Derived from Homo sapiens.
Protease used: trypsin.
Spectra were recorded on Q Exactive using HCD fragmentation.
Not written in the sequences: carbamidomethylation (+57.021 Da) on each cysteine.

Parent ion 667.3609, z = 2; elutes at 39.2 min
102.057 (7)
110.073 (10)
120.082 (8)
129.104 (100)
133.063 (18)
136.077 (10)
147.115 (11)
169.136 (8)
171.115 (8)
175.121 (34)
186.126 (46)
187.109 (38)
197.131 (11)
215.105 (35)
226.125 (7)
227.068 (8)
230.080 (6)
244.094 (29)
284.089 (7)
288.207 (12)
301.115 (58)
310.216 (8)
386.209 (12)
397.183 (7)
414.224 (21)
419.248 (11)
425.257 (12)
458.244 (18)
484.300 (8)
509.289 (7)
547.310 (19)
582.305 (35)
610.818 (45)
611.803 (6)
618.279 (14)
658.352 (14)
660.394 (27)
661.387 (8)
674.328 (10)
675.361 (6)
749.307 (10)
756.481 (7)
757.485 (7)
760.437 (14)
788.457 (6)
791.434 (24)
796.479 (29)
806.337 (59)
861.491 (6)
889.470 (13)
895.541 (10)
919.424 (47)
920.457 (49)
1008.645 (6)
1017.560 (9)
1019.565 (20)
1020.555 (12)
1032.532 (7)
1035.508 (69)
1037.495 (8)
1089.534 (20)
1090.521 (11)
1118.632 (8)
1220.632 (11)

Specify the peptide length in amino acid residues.
11 residues in total.

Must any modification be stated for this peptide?
No, nothing to report.

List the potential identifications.
IGKDEMLQMIR (prob. 99%)

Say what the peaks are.
y8 1035.508
y10++ 610.818
y9++ 582.305
y1 175.121
y5 660.394
y6 791.434
y4 547.310
b8++ 458.244
precursor-H2O++ 658.352
y2 288.207
y3 419.248
y10 1220.632
b6 674.328
b2 171.115
imm. E 102.057